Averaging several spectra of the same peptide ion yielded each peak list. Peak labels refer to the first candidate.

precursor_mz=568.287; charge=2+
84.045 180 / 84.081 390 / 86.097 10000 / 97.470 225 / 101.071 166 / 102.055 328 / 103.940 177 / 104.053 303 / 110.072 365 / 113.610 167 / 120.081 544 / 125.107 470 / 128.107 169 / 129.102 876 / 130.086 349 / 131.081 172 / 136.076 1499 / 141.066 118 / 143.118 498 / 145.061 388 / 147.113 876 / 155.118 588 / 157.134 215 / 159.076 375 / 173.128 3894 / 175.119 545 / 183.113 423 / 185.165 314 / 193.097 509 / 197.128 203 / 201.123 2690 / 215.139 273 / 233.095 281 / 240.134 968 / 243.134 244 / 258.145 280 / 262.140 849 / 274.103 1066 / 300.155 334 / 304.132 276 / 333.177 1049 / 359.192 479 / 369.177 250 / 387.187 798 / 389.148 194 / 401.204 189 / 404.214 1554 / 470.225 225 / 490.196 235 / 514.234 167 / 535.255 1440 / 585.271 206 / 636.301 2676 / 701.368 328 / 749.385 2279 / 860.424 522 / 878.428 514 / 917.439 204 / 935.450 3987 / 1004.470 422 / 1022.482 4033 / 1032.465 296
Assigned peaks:
147.113  y1 +K
262.140  y2 +D
333.177  y3 +A
404.214  y4 +A
535.255  y5 +M
636.301  y6 +T
749.385  y7 +L
878.428  y8 +E
935.450  y9 +G
1022.482  y10 +S
201.123  b2 +LS
258.145  b3 +G
387.187  b4 +E
129.102  y1-H2O
130.086  y1-NH3
860.424  y8-H2O
917.439  y9-H2O
1004.470  y10-H2O
183.113  b2-H2O
240.134  b3-H2O
369.177  b4-H2O
173.128  a2
359.192  a4
145.061  int(SG)
197.128  int(LT-H2O)
215.139  int(LT)
233.095  int(TM)
243.134  int(EL)
274.103  int(SGE)
300.155  int(GEL)
304.132  int(TMA)
389.148  int(MAAD)
401.204  int(GELT)
84.045  immonium E-H2O
84.081  immonium K-NH3
86.097  immonium L/I
102.055  immonium E
104.053  immonium M
Candidate peptides:
1) LSGELTMAADK (high)
Mods: none; Calculated mass: 1134.5591 Da; Matched intensity: 84%; Species: Escherichia coli; Order not fixed by the main ion series: none

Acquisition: Organism: Escherichia coli. Dissociation method: HCD.